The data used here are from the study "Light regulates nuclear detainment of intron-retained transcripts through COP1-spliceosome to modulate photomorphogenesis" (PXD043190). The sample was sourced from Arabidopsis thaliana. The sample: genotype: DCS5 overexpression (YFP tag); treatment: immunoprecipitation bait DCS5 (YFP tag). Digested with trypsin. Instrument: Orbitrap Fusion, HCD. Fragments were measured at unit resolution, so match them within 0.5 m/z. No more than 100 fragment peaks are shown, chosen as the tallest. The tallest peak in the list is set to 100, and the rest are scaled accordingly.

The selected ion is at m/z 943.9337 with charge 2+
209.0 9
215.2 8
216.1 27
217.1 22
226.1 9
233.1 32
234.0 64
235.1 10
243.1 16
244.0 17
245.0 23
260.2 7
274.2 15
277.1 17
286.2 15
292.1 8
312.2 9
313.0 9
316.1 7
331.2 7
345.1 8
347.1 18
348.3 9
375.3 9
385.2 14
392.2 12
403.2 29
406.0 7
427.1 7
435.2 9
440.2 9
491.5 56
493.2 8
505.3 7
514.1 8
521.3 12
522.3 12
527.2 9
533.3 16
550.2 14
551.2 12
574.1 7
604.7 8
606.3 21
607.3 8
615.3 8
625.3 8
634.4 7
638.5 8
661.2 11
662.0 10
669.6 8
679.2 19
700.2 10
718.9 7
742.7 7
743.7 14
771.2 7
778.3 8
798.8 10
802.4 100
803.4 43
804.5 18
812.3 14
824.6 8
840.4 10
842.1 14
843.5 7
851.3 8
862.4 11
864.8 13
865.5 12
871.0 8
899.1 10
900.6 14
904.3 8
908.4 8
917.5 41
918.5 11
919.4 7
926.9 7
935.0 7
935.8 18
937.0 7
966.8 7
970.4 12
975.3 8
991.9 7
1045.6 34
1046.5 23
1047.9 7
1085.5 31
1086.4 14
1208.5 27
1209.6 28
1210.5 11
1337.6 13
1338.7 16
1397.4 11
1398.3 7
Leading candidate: SADEFEYKDPVDGSISK - confident, 99%
Modifications: none | Molecular formula: C82H123N19O32 | Mass error: -2.8 ppm | Share of listed intensity explained: 46% | Bonds covered: 12 of 16 | Observed mass: 1885.853 Da | Residues the ladder does not order: A2-D3, P10-V11, G13-S14, S16-K17
Peaks accounted for: 216.1 (y(2)-H2O); 234.0 (y(2)); 274.2 (b(3)); 347.1 (y(3)); 403.2 (b(4)); 491.5 (y(5)); 550.2 (b(5)); 604.7 (y(11)(2+)); 606.3 (y(6)); 607.3 (y(6) iso1); 661.2 (b(6)-H2O); 669.6 (y(12)(2+)); 679.2 (b(6)); 802.4 (y(8)); 803.4 (y(8) iso1); 900.6 (y(16)(2+)); 917.5 (y(9)); 918.5 (y(9) iso1); 935.0 (p-H2O(2+)); 970.4 (b(8)); 1045.6 (y(10)); 1046.5 (y(10) iso1); 1085.5 (b(9)); 1086.4 (b(9) iso1); 1208.5 (y(11)); 1337.6 (y(12))